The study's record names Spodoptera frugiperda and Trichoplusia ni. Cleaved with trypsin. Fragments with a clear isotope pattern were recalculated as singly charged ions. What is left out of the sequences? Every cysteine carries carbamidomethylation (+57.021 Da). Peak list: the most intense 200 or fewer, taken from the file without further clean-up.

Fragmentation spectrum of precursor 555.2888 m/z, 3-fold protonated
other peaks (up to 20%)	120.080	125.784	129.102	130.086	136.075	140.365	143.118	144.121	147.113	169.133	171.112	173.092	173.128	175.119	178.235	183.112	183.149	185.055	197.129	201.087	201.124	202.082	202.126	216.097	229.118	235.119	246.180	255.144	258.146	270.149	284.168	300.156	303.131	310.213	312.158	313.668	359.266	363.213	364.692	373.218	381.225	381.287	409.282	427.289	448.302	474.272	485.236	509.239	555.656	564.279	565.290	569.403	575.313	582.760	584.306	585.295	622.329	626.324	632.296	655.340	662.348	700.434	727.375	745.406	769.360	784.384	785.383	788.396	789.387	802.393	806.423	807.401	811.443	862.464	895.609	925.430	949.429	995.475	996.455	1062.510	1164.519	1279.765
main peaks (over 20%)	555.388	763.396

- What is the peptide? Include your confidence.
  SNTSLVAEVTSTTTPR, probability 99%

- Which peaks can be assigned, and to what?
  175.119 -> y1, 373.218 -> y3, 474.272 -> y4, 575.313 -> y5, 662.348 -> y6, 763.396 -> y7, 862.464 -> y8, 202.082 -> b2, 303.131 -> b3, 802.393 -> b8, 255.144 -> y2-NH3, 185.055 -> b2-NH3, 485.236 -> b5-H2O, 584.306 -> b6-H2O, 585.295 -> b6-NH3, 655.340 -> b7-H2O, 784.384 -> b8-H2O, 300.156 -> internal VAE

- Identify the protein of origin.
  Kinesin-related protein 4-like (LOC113502691, A0A7E5WHH8, Trichoplusia ni), residues 109 to 124; it is shared, with other genes numbering 1.

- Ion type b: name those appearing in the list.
  b2, b3 and b8.

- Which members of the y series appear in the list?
  y1, y3, y4, y5, y6, y7 and y8.